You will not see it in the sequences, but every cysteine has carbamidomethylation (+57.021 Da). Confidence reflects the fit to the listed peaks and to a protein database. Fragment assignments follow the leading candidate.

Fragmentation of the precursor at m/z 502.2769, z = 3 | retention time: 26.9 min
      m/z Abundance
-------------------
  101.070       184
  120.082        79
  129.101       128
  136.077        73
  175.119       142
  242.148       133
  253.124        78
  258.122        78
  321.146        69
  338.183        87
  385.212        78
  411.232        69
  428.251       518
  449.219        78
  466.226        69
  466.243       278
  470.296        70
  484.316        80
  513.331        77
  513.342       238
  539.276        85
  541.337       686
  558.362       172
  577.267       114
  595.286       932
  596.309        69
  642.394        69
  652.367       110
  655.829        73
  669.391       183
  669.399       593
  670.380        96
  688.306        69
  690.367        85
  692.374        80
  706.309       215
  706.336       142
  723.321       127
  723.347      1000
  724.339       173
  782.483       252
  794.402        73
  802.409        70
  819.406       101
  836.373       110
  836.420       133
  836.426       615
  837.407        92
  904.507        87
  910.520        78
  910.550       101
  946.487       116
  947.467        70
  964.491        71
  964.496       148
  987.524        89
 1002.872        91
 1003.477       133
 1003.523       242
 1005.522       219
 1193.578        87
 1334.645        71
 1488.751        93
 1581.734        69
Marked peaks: 175.119 [y1+], 338.183 [y2+], 466.243 [y3+], 595.286 [y4+], 723.347 [y5+], 836.426 [y6+], 964.491 [y7+], 428.251 [b4+], 541.337 [b5+], 669.391 [b6+], 782.483 [b7+], 910.550 [b8+], 449.219 [y3-NH3+], 577.267 [y4-H2O+], 706.309 [y5-NH3+], 819.406 [y6-NH3+], 946.487 [y7-H2O+], 947.467 [y7-NH3+], 411.232 [b4-NH3+], 652.367 [b6-NH3+], 513.342 [a5+], 242.148 [internal-IQ], 101.070 [imm Q], 136.077 [imm Y]
Plausible peptides: {"KADLIQLQEQYR": 0.99}
Modified residues: none; Precursor error: +2.9 ppm; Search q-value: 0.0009; Measured neutral mass: 1503.809 Da

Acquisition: Organism: Schistosoma haematobium. Conditions of this sample: strain: Egyptian strain. Proteolysis was carried out with trypsin. Spectra from TripleTOF 5600.